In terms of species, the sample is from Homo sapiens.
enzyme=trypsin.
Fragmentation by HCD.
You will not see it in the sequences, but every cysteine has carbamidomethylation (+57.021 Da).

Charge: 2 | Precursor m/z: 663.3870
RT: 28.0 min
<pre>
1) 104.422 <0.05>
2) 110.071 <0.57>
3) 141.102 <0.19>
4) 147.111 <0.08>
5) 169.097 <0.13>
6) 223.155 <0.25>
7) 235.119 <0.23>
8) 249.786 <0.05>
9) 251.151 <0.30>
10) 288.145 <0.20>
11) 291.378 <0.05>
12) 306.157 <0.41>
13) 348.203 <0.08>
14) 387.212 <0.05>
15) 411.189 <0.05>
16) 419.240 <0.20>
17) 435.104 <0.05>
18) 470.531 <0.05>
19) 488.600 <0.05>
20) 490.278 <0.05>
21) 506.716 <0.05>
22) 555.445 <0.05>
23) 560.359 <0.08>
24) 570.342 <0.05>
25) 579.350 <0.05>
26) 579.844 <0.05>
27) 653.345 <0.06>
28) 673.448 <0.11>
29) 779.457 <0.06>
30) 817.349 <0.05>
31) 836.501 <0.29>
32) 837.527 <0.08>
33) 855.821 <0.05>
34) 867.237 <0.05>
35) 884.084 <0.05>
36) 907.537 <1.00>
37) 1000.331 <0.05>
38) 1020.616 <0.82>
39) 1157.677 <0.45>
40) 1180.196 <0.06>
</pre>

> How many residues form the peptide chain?
Peptide length = 12 residues.

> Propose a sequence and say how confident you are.
APHLAYLRTGVK
Est. probability: 99%

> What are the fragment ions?
110.071 immonium H, 141.102 a(2), 147.111 y(1), 169.097 b(2), 223.155 HL-CO internal, 235.119 PH internal, 251.151 HL internal, 288.145 b(3)-H2O, 306.157 b(3), 348.203 PHL internal, 419.240 b(4), 490.278 b(5), 560.359 y(5), 570.342 y(10)-H2O^2+, 579.350 y(10)^2+, 653.345 b(6), 673.448 y(6), 836.501 y(7), 907.537 y(8), 1020.616 y(9), 1157.677 y(10)

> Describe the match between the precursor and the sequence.
The calculated m/z is 663.3881, so the error is -1.6 ppm.

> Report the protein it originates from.
Acetyl-CoA acetyltransferase, cytosolic (ACAT2, Q9BWD1), residues 125 to 136.